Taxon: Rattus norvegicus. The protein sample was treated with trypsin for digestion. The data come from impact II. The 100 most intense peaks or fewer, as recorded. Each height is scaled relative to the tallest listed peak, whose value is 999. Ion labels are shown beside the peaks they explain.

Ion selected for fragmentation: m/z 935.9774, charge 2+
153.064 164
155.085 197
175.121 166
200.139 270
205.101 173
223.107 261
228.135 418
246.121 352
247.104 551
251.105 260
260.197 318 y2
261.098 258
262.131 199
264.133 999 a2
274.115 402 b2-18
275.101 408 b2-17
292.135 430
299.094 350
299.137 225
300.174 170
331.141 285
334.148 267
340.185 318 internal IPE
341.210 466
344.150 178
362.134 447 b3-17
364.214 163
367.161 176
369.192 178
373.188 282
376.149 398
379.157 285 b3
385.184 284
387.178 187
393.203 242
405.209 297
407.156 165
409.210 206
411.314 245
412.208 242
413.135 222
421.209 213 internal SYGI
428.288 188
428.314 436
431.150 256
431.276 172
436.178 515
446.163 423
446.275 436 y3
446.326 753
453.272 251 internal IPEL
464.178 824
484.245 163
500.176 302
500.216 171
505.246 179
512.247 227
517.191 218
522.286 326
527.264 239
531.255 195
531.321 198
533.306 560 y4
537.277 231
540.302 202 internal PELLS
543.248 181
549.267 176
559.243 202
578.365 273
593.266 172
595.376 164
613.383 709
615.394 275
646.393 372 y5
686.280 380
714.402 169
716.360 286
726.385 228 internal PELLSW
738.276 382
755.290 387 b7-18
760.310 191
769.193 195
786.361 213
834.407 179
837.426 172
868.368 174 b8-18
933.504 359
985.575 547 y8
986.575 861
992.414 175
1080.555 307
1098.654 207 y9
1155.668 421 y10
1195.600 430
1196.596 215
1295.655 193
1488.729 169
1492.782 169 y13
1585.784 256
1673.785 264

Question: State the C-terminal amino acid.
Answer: It is lysine (K).

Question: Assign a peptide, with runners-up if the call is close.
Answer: QYSSSYGIPELLSWLK
Reliability: 99%